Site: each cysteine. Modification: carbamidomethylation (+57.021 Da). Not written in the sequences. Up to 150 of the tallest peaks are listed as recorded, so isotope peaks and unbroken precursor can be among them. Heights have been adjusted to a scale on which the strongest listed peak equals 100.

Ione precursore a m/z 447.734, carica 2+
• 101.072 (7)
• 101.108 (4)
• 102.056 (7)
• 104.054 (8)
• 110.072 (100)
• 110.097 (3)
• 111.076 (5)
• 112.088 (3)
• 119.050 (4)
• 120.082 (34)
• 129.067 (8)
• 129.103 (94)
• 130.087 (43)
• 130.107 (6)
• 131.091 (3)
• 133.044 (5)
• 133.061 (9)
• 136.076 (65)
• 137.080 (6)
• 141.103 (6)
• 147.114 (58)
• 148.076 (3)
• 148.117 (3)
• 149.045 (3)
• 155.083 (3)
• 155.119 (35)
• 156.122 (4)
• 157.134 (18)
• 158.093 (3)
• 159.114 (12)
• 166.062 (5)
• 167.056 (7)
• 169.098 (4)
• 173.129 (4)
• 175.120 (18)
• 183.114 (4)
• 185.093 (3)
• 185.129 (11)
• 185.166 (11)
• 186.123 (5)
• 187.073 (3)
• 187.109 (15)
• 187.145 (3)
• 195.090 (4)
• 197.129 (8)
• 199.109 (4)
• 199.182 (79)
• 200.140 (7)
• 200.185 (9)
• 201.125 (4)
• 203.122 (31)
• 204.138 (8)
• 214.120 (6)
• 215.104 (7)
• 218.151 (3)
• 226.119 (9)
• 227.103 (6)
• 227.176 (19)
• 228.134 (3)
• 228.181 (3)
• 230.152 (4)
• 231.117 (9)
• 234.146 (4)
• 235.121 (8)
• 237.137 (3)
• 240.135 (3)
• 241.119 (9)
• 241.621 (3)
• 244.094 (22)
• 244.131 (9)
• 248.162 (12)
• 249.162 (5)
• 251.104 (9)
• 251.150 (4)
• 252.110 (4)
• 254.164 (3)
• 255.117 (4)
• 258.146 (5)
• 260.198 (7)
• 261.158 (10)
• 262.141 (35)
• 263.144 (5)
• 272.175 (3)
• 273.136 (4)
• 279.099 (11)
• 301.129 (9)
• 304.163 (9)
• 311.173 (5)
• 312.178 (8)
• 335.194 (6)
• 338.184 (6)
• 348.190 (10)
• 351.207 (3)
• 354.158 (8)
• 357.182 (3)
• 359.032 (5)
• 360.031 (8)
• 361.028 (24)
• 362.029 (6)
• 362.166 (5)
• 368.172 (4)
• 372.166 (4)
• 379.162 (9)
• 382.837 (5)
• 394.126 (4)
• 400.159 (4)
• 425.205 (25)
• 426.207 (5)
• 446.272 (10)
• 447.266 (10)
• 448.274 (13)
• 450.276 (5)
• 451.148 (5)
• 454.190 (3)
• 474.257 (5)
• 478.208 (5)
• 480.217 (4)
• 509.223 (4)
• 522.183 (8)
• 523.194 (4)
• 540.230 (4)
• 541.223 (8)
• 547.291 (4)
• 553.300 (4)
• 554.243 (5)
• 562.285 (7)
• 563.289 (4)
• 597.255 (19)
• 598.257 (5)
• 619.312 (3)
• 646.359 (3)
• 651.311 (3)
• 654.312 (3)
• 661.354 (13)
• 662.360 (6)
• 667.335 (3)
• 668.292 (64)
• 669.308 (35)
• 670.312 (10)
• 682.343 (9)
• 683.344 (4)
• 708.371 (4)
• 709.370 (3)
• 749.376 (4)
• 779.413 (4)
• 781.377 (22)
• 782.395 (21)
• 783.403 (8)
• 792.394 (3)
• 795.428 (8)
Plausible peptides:
* ILAGDYDK (confidence 99%)
Molecular formula: C40H63N9O14
Backbone bonds with an ion: 7 of 7
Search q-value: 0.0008
Measured neutral mass: 893.453 Da
Fragment assignments: 147.114 y1 +K, 262.141 y2 +D, 425.205 y3 +Y, 540.230 y4 +D, 597.255 y5 +G, 668.292 y6 +A, 781.377 y7 +L, 227.176 b2 +IL, 129.103 y1-18, 130.087 y1-17, 244.131 y2-18, 199.182 a2, 244.094 int(AGD), 357.182 int(LAGD), 394.126 int(DYD), 451.148 int(GDYD), 101.108 Imm-K, 136.076 Imm-Y, 130.107 y1-18 iso1, 131.091 y1-17 iso1, 137.080 Imm-Y iso1, 148.117 y1 iso1, 200.185 a2 iso1, 228.181 b2 iso1, 263.144 y2 iso1, 426.207 y3 iso1, 598.257 y5 iso1

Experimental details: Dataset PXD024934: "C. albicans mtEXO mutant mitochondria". Sample from Candida albicans. The sample: material: isolated mitochondria; extract: FASP trypsin digest. Peptides were generated by digestion with trypsin. MS2 spectra: HCD, acquired on LTQ Orbitrap Elite.